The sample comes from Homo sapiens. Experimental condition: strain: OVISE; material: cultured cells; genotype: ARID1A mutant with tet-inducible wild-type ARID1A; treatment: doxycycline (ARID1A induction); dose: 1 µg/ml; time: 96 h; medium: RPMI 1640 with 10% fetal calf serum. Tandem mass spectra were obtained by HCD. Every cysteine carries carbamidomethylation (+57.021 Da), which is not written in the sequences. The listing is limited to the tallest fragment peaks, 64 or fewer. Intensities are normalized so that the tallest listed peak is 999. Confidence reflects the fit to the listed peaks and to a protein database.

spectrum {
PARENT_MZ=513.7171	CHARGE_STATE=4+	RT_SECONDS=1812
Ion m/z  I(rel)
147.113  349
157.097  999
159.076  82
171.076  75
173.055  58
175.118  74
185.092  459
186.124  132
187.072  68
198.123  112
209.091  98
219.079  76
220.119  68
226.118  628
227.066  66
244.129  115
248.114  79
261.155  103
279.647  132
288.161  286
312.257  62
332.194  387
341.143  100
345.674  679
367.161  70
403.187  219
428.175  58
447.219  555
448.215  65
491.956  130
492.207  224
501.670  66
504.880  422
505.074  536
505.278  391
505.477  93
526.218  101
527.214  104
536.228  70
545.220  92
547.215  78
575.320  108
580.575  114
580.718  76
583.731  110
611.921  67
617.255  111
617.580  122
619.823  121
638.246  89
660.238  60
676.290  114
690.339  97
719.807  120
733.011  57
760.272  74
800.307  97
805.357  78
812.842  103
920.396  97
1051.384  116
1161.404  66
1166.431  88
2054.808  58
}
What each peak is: y1 +K (147.113), y2 +N (261.155), y3 +A (332.194), y4 +D (447.219), y5 +K (575.320), y5++ (288.161), y6 +D (690.339), y6++ (345.674), y7 +D (805.357), y7++ (403.187), y8 +D (920.396), y9++ +M (526.218), y10++ +D (583.731), y12++ +GK (676.290), y13++ +S (719.807), y15++ +GE (812.842), y16+++ +N(+0.98) (580.575), y18++++ +PQ (491.956), b2 +SP (185.092), b4 +QN(+0.98) (428.175), y2-NH3 (244.129), y5-NH3++ (279.647), b10-H2O++ (492.207), a2 (157.097), int(GE-CO) (159.076), int(N(+0.98)G) (173.055), int(GK) (186.124), int(GE) (187.072), int(PQ-CO) (198.123), int(PQ) (226.118), int(PQN(+0.98)) (341.143)
Putative IDs:
1. SPQN(+0.98)GESGKDMDDDKDANK (confidence 85%)
2. SPQ(+0.98)NGESGKDMDDDKDANK (confidence 10%)
Modified residues: deamidation on N4; Elemental formula: C79H126N24O38S; Backbone bonds with an ion: 16 of 18; Precursor neutral mass: 2050.839 Da